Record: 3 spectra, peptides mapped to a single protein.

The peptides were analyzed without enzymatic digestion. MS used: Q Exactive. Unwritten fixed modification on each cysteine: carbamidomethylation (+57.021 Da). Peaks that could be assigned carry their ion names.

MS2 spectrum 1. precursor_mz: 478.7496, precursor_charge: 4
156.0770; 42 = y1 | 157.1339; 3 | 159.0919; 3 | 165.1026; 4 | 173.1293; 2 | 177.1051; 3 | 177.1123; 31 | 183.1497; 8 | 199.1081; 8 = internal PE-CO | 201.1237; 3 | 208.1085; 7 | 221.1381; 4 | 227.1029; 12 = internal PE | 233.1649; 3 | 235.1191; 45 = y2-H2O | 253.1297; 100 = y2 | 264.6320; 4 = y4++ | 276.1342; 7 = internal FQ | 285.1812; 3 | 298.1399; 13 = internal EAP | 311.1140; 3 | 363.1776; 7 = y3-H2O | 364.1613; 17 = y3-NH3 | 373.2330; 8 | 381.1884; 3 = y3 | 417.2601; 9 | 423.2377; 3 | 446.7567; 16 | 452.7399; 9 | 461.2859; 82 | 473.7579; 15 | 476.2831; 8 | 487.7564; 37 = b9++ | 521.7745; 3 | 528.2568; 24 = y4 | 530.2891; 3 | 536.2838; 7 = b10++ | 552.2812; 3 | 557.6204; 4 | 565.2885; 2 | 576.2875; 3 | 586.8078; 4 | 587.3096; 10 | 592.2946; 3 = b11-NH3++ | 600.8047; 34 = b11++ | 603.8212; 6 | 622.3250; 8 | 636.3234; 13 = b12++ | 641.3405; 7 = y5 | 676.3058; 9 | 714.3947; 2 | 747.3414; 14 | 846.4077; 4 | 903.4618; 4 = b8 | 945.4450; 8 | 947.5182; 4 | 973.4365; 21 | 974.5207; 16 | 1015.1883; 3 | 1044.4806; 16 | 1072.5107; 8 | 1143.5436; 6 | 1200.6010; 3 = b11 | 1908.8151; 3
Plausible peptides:
1. KVGGERFEAPEALFQPH - 0.99

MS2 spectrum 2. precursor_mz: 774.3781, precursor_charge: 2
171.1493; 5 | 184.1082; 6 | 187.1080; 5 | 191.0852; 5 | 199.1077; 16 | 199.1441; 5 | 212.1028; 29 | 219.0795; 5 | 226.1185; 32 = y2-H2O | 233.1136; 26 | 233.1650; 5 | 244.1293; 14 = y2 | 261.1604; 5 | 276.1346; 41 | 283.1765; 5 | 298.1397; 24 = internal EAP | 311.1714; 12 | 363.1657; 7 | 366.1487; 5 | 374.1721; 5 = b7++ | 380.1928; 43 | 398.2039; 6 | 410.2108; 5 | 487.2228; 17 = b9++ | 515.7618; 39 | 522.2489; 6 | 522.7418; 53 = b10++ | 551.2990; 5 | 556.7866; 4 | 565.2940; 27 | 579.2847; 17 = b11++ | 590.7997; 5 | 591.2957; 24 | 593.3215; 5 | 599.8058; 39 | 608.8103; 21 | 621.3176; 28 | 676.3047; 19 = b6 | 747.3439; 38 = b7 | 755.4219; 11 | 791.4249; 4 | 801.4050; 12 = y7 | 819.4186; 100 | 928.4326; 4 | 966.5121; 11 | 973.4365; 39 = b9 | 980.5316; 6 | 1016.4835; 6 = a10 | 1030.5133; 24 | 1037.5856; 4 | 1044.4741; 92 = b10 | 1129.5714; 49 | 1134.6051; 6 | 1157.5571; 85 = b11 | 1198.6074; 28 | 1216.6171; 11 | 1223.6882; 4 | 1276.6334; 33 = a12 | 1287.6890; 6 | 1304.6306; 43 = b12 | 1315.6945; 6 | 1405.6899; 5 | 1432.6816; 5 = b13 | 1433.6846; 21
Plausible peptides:
1. GGERFEAPEALFQP - 0.99

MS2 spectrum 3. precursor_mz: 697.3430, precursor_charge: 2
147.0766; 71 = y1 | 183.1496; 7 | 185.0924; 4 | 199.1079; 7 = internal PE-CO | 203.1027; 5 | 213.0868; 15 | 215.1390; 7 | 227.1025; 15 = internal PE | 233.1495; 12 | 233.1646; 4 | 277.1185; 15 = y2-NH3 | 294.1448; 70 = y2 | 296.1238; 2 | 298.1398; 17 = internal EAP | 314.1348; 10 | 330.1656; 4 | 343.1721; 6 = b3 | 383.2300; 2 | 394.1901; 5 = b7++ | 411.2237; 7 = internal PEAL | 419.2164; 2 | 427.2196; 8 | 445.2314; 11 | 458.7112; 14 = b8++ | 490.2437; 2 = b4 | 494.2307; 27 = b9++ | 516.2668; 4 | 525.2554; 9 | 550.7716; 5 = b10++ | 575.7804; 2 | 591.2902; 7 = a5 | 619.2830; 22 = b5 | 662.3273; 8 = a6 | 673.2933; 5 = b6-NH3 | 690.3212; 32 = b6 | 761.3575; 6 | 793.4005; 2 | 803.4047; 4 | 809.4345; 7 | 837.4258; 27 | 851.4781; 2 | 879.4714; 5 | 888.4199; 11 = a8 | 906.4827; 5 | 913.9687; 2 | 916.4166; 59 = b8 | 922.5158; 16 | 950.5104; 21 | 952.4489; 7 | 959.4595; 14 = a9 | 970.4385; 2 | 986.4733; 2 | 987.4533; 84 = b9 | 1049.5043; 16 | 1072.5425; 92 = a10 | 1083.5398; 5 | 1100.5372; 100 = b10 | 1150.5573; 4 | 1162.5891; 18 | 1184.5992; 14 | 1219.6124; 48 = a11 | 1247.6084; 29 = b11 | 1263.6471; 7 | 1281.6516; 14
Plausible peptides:
1. GERFEAPEALFQ - 0.99

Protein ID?
Actin-related protein 2 (Actr2, P61161, Mus musculus).

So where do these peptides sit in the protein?
KVGGERFEAPEALFQPH (253-269), GGERFEAPEALFQP (255-268), GERFEAPEALFQ (256-267).

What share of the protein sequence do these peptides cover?
Residues covered: 17; residues in the protein: 394; coverage: 4%.